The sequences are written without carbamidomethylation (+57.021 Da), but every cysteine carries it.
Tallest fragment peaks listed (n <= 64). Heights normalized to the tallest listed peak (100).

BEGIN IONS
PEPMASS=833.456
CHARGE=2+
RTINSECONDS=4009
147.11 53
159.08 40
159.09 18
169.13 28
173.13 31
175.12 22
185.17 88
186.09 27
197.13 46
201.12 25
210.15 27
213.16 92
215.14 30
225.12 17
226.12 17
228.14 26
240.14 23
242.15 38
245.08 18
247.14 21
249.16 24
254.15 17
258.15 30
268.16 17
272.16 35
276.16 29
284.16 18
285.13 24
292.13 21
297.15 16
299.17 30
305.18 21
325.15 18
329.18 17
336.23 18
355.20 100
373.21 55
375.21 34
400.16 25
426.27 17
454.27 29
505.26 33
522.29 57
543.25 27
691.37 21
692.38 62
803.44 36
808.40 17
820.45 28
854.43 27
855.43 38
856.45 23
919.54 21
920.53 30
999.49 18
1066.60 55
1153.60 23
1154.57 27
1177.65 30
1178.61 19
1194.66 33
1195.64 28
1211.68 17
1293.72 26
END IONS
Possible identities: {"SALTVQFVQGIFVEK": "very likely, 90%"}
Formula: C78H124N18O22
Theoretical neutral mass: 1664.9138 Da
Bond coverage: 10 of 14
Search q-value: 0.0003
Neutral mass: 1664.897 Da
Peak identities:
- 147.11: y1+
- 276.16: y2+
- 522.29: y4+
- 820.45: y7+
- 919.54: y8+
- 1066.60: y9+
- 1194.66: y10+
- 1293.72: y11+
- 159.08: b2+
- 272.16: b3+
- 373.21: b4+
- 258.15: y2-H2O+
- 505.26: y4-NH3+
- 803.44: y7-NH3+
- 1177.65: y10-NH3+
- 254.15: b3-H2O+
- 355.20: b4-H2O+
- 454.27: b5-H2O+
- 299.17: internal QGI
- 329.18: internal TVQ

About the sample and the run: This sample is of Homo sapiens origin. Cleavage enzyme: trypsin. The measurements were made on Q Exactive HF.